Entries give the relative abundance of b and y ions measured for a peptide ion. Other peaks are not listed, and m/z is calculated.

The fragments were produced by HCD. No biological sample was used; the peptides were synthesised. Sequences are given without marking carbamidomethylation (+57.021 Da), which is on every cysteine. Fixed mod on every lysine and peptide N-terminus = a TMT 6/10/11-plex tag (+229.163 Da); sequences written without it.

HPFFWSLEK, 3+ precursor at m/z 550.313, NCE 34
232.645:3.0 b2++
306.179:39.0 b3++
309.705:4.0 y3++
367.229:70.0 b1+
376.276:55.0 y1+
379.713:35.0 b4++
446.260:2.0 y5++
464.282:4.0 b2+
472.753:16.0 b5++
505.318:100.0 y2+
516.269:33.0 b6++
572.811:2.0 b7++
611.350:37.0 b3+
618.402:50.0 y3+
705.434:75.0 y4+
758.419:40.0 b4+
891.514:17.0 y5+
944.498:3.0 b5+
1031.530:2.0 b6+
1038.582:4.0 y6+

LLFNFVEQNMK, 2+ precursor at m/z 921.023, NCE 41
343.254:100.0 b1+
376.276:37.0 y1+
456.338:63.0 b2+
507.316:23.0 y2+
603.407:28.0 b3+
621.359:19.0 y3+
717.450:52.0 b4+
749.418:15.0 y4+
864.518:33.0 b5+
878.460:18.0 y5+
963.586:12.0 b6+
977.529:7.0 y6+
1092.629:11.0 b7+
1124.597:5.0 y7+
1220.688:4.0 b8+
1238.640:4.0 y8+
1334.731:3.0 b9+
1385.708:4.0 y9+
1498.793:2.0 y10+

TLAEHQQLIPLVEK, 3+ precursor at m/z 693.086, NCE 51
331.218:24.0 b1+
376.276:19.0 y1+
391.224:28.0 b5++
444.302:37.0 b2+
455.253:19.0 b6++
505.318:15.0 y2+
515.339:55.0 b3+
519.282:2.0 b7++
604.387:10.0 y3+
644.382:100.0 b4+
717.471:4.0 y4+
781.441:13.0 b5+
814.524:6.0 y5+
909.499:2.0 b6+

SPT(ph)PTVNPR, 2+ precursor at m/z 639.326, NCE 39
175.119:35.0 y1+
272.172:34.0 y2+
317.202:76.0 b1+
386.215:14.0 y3+
485.283:7.0 y4+
586.331:5.0 y5+
683.383:100.0 y6+

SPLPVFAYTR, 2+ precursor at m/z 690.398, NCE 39
175.119:30.0 y1+
276.167:5.0 y2+
317.202:75.0 b1+
414.255:3.0 b2+
427.232:4.0 y7++
439.230:4.0 y3+
510.267:7.0 y4+
527.339:48.0 b3+
624.392:3.0 b4+
657.336:10.0 y5+
723.460:40.0 b5+
756.404:5.0 y6+
853.457:57.0 y7+
870.529:20.0 b6+
941.566:21.0 b7+
966.541:7.0 y8+
1063.594:100.0 y9+
1104.629:6.0 b8+
1205.677:6.0 b9+

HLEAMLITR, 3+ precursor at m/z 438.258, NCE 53
175.119:39.0 y1+
184.118:14.0 b1++
240.660:2.0 b2++
276.167:13.0 y2+
305.182:3.0 b3++
367.229:100.0 b1+
389.251:9.0 y3+
480.313:13.0 b2+
502.335:6.0 y4+
609.356:8.0 b3+
633.375:1.0 y5+
680.393:1.0 b4+

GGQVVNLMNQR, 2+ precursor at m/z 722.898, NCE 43
175.119:51.0 y1+
287.192:22.0 b1+
303.178:14.0 y2+
344.213:20.0 b2+
417.220:11.0 y3+
472.272:94.0 b3+
548.261:14.0 y4+
571.340:100.0 b4+
661.345:11.0 y5+
670.409:45.0 b5+
775.388:11.0 y6+
784.451:82.0 b6+
874.456:12.0 y7+
897.536:19.0 b7+
973.525:7.0 y8+
1028.576:4.0 b8+
1101.583:3.0 y9+
1142.619:3.0 b9+
1158.605:7.0 y10+